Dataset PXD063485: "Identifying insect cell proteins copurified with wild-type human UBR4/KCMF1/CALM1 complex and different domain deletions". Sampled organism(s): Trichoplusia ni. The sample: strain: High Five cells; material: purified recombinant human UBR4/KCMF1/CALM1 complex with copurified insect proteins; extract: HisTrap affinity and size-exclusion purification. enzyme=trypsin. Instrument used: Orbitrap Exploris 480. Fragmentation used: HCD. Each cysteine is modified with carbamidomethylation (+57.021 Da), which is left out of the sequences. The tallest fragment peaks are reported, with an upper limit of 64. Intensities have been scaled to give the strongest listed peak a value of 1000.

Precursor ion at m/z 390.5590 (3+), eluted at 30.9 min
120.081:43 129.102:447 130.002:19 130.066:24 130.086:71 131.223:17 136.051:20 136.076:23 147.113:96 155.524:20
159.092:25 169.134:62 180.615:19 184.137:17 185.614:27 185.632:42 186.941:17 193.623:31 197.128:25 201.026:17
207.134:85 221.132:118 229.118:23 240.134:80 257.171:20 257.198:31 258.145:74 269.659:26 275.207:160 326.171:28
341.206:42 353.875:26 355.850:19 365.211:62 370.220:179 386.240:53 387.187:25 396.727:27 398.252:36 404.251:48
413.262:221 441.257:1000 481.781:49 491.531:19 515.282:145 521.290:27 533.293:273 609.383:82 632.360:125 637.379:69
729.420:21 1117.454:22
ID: (carb)-LRGAPVEEKK
Reliability: 0.90
Other contenders: none
Error: -1.1 ppm
Matched intensity: 82%
Bonds covered: 7 of 9
Taxon: Trichoplusia ni
Order taken from the database: L1-G3
Peak identities: 147.113 y1; 275.207 y2; 404.251 y3; 533.293 y4; 632.360 y5; 729.420 y6; 365.211 y6(2+); 370.220 b3; 185.614 b3(2+); 441.257 b4; 221.132 b4(2+); 269.659 b5(2+); 637.379 b6; 130.086 y1-NH3; 257.198 y2-H2O; 386.240 y3-H2O; 193.623 y3-H2O(2+); 515.282 y4-H2O; 258.145 y4-H2O(2+); 129.102 a1; 413.262 a4; 609.383 a6; 169.134 int PV-CO; 197.128 int PV; 229.118 int VE; 326.171 int PVE; 387.187 int EEK